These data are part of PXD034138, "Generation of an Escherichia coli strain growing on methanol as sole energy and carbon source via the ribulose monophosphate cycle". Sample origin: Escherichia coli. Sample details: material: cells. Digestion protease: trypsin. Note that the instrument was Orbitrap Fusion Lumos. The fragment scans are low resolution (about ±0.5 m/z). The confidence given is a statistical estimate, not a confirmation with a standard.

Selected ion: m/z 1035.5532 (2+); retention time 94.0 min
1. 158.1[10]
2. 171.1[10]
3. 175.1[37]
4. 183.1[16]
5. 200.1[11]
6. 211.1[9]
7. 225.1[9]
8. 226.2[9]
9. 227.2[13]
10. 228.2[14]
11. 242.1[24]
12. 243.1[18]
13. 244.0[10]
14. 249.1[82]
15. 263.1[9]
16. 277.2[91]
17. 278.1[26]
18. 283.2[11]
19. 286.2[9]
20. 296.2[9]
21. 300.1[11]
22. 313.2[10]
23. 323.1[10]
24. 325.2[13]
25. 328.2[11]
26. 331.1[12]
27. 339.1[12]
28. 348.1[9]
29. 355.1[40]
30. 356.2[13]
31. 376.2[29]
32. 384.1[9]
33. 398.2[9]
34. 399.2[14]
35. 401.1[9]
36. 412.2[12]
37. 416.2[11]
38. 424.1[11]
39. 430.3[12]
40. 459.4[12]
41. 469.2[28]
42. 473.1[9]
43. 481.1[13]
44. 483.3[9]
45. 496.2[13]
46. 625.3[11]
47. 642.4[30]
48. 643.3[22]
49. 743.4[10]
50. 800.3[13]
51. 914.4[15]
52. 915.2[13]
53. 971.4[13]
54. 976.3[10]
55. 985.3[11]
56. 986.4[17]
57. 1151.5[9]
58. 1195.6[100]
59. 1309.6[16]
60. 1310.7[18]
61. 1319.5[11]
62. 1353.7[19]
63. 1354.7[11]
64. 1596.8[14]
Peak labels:
158.1 → y1-NH3
175.1 → y1
249.1 → a2
277.2 → b2
376.2 → b3
398.2 → y3-H2O
399.2 → y3-NH3
416.2 → y3
625.3 → y5-NH3
642.4 → y5
743.4 → y6
800.3 → y7
914.4 → y8
985.3 → y9
1195.6 → y11
1310.7 → b13-NH3
1353.7 → y13
1354.7 → y13 M+1
Peptide call: IYVVNQGTPLANGTPEQIR
Est. probability: 99%
Modifications: none | Formula: C91H148N26O29 | Calculated monoisotopic mass: 2069.0906 Da | Mass error: +0.6 ppm | Share of listed intensity explained: 46% | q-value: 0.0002 | Residues the ladder does not order: I1-Y2, V4-Q6, G7-T8, P9-L10, P15-E16, Q17-I18